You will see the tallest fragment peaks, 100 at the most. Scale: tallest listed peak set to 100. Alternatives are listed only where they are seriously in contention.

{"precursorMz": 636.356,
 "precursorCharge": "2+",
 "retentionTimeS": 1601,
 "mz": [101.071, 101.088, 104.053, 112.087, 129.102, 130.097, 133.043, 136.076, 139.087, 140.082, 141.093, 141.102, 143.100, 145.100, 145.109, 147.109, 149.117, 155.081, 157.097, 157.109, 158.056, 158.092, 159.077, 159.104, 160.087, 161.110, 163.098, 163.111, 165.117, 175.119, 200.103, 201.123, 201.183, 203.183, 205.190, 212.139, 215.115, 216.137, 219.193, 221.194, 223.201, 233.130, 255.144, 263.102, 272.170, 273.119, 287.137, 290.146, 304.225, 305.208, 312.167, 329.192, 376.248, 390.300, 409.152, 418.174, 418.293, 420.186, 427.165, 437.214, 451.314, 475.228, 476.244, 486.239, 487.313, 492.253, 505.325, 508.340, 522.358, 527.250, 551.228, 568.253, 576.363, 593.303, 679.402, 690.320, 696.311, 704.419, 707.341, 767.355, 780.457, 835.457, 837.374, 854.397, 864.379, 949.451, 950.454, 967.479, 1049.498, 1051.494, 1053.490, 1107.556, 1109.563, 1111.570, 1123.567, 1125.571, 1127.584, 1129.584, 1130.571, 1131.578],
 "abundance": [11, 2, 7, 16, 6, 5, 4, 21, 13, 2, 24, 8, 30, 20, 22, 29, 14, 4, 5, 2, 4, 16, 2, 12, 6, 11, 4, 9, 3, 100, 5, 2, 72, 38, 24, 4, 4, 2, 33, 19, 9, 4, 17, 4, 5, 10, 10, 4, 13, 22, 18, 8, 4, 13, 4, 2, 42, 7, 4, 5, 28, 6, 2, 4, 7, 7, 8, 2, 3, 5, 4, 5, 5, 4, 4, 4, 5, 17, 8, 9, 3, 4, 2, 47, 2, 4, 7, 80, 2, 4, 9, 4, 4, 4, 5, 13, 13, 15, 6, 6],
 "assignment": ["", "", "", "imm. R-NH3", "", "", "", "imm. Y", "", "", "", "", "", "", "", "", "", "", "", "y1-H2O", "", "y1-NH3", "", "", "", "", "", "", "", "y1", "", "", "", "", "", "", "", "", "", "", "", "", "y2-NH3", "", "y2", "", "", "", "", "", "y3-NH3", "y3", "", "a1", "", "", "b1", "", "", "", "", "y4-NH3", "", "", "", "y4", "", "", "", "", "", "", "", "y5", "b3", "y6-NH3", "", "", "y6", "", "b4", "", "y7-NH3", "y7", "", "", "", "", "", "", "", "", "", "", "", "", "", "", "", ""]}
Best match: [+304.2054]-IFNTYGPR
Est. probability: 0.99
Molecular formula: C52[13C]7H90N15[15N]O15; Intensity explained: 29%; Backbone bonds with an ion: 7 of 7; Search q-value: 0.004; Protein match: UDP-glucuronate decarboxylase (rfbB, B0JWF6); Precursor neutral mass: 1270.697 Da

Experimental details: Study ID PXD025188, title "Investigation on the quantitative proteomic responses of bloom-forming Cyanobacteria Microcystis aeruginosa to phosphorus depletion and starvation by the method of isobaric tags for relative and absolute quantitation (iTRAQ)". This one is from Microcystis aeruginosa. Sample conditions: strain: FACHB-905; material: cells; medium: BG-11 with varied phosphorus; time: 7 days; mixed conditions: phosphorus 5.4 mg/L (2 replicates), 0.054 mg/L (3 replicates), 0 mg/L (3 replicates); fraction: SCX fraction 6. Digestion protease: trypsin. Acquired on Q Exactive HF with HCD.